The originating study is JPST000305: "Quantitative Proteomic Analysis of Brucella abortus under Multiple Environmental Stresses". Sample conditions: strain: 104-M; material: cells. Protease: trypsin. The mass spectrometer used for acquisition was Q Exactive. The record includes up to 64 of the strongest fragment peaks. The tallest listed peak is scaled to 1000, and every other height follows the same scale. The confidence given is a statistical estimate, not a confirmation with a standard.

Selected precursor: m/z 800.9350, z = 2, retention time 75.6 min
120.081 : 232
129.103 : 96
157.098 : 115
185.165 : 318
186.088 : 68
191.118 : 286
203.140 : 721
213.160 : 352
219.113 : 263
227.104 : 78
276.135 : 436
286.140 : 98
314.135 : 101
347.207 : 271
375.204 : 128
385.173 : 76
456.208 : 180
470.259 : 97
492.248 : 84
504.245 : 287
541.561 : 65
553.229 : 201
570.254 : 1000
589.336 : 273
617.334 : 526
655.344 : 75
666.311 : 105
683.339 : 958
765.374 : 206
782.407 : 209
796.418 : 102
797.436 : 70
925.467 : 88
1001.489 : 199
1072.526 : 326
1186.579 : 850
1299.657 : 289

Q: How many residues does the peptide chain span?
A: Residues: 16.

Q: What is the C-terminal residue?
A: The residue is alanine (A).

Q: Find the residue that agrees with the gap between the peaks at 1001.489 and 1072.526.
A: Between the peaks lies a gap of 71.037, matching alanine (A), for which the residue mass is 71.037.

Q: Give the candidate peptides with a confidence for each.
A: AFGVELPESAANIVLA (secure, 99%)

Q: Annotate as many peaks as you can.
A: [(120.081, "imm(F)"), (129.103, "internal GV-CO"), (157.098, "internal GV"), (185.165, "internal IV-CO"), (186.088, "internal AN"), (191.118, "a2"), (203.140, "y2"), (213.160, "internal IV"), (219.113, "b2"), (227.104, "internal PE"), (276.135, "b3"), (286.140, "internal GVE"), (314.135, "internal PES"), (347.207, "a4"), (375.204, "b4"), (385.173, "internal PESA"), (456.208, "internal PESAA"), (504.245, "b5"), (570.254, "internal PESAAN"), (589.336, "a6"), (617.334, "b6"), (1001.489, "b10"), (1072.526, "b11"), (1186.579, "b12"), (1299.657, "b13")]

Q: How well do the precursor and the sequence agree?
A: The calculated m/z equals 800.9327; accordingly, the error equals +2.9 ppm.